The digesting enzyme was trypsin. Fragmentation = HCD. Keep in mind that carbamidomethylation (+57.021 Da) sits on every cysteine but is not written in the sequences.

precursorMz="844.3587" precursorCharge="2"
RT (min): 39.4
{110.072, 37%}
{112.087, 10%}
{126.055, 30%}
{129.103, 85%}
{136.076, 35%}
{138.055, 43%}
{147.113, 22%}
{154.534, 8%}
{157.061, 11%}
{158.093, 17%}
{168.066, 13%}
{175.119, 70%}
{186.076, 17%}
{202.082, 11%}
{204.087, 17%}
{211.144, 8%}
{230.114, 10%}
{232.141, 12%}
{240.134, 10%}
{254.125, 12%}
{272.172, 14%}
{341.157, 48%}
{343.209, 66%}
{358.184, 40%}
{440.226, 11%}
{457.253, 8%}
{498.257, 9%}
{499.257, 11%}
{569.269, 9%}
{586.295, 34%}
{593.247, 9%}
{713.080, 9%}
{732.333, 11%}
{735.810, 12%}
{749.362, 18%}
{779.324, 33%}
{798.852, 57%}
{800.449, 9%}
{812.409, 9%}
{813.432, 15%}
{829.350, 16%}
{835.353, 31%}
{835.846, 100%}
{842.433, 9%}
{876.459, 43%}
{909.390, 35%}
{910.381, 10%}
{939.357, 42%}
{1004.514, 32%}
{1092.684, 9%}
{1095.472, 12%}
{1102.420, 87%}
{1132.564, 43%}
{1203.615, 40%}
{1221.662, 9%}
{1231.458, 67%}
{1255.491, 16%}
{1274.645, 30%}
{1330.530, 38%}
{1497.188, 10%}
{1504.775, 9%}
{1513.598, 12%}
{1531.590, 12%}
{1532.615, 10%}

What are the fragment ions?
175.12 (y1), 232.14 (y2), 593.25 (y5), 779.32 (y6), 939.36 (y7), 1102.42 (y8), 1231.46 (y9), 1330.53 (y10), 202.08 (b2), 358.18 (b3), 457.25 (b4), 586.30 (b5), 749.36 (b6), 909.39 (b7), 1095.47 (b8), 1255.49 (b9), 1513.60 (b12), 158.09 (y1-NH3), 341.16 (b3-NH3), 440.23 (b4-NH3), 569.27 (b5-NH3), 732.33 (b6-NH3), 835.35 (precursor-H2O^2), 835.85 (precursor-NH3^2), 112.09 (imm R-NH3), 136.08 (imm Y)

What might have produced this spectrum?
SNRVEYCWCNSGR
Assignment confidence: 0.99
Not ruled out: none

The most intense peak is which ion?
The annotation at m/z 835.846 is precursor-NH3^2, which stands for the whole peptide after loss of ammonia.

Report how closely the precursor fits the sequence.
Using the theoretical m/z of 844.3568, one obtains an error of +2.2 ppm.

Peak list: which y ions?
y1, y2, y5, y6, y7, y8, y9 and y10.

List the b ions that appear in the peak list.
b2, b3, b4, b5, b6, b7, b8, b9 and b12.